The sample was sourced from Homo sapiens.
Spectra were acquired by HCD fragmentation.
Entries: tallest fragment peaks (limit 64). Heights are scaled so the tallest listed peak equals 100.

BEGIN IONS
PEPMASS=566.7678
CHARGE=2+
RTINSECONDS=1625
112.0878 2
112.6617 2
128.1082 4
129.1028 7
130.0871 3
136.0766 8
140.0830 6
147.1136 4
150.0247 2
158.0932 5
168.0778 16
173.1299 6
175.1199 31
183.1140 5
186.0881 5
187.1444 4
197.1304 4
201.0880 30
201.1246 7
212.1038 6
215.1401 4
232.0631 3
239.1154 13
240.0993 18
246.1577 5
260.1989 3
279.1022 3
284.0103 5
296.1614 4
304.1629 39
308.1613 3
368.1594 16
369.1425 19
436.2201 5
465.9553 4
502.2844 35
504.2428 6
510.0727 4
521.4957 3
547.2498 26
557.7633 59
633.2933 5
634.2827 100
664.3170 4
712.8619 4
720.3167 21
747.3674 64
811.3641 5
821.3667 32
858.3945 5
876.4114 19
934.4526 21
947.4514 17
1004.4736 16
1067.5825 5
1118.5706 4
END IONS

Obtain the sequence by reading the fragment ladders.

With a charge of 2+, the precursor at m/z 566.7678 amounts to 1131.521 Da as a neutral molecule.

The y series is read from the C-terminus and starts from water plus a proton (19.018):
y1 175.1199: +156.1021 = R
y2 304.1629: +129.0430 = E
y4 547.2498: +243.0869 = tentatively D + Q, or E + N, or G + W, order unknown
y5 634.2827: +87.0329 = S
y6 747.3674: +113.0847 = L/I
y7 876.4114: +129.0440 = E
y8 947.4514: +71.0400 = A
y9 1004.4736: +57.0222 = G
How far from the last y ion to MH+? 128.05 = Q

That gives QGAELS[gap 243.0869]ER; these steps do not settle the rest. Any L could be I.

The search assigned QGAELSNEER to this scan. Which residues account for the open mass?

243.0869: NE, 243.086 by calculation
The whole peptide comes to 1131.516 Da, against 1131.521 measured.

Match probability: 0.99
Identified fragments:
112.0878 imm(R-NH3)
158.0932 a2
168.0778 b2-H2O
173.1299 LS-CO internal
175.1199 y1
183.1140 LS-H2O internal
186.0881 b2
201.0880 AE internal
201.1246 LS internal
239.1154 b3-H2O
240.0993 b3-NH3
304.1629 y2
368.1594 b4-H2O
369.1425 b4-NH3
547.2498 y4
557.7633 p-H2O^2
634.2827 y5
747.3674 y6
811.3641 b8-H2O
858.3945 y7-H2O
876.4114 y7
947.4514 y8
1004.4736 y9